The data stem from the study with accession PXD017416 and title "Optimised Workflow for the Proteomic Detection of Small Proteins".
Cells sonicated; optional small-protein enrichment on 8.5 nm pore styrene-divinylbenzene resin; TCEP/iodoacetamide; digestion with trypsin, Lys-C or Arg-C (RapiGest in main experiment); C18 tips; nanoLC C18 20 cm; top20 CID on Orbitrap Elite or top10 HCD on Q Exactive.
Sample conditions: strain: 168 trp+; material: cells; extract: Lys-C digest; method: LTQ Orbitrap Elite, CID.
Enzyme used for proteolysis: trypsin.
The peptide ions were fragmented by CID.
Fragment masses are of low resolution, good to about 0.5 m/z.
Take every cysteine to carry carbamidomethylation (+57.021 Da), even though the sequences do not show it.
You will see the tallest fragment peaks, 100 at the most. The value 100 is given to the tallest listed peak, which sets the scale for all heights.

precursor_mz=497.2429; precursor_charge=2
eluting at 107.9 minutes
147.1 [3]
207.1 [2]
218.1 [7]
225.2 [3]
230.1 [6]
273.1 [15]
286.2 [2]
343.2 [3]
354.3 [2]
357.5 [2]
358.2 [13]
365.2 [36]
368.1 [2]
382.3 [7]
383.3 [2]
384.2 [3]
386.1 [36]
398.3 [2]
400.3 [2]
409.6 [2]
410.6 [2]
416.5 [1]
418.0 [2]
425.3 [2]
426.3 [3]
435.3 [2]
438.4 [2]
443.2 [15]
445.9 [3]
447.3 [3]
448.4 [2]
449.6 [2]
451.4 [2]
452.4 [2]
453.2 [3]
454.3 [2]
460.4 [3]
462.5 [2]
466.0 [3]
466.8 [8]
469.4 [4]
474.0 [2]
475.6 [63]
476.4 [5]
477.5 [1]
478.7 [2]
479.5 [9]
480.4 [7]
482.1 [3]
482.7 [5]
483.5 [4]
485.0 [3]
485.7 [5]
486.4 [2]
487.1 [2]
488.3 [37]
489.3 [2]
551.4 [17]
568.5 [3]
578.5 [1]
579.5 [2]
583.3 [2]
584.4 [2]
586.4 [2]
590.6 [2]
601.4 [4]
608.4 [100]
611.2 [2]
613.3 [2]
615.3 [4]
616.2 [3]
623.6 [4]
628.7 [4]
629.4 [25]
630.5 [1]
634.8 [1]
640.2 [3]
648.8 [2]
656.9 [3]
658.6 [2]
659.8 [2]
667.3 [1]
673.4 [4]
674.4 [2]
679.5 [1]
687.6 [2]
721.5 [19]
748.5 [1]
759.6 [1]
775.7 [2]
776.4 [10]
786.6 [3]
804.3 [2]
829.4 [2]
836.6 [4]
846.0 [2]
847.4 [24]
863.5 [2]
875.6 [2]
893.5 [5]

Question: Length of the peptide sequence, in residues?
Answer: 9 residues.

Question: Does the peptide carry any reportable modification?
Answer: Yes, this peptide carries carbamylation on the N-terminus.

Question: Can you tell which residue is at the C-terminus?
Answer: Lysine (K)

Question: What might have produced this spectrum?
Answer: {"[Carbamyl]-GGDLGWFAK": "probable, 90%"}

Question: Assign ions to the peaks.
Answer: y5 = 608.4 | p-H2O^2 = 488.3 | y3 = 365.2 | b4 = 386.1 | b6 = 629.4 | b8 = 847.4 | y6 = 721.5 | y4 = 551.4 | b5 = 443.2 | b3 = 273.1 | a4 = 358.2 | b7 = 776.4 | y2 = 218.1 | y8 = 893.5 | y7 = 836.6 | y1 = 147.1 | b6-H2O = 611.2 | b6 M+1 = 630.5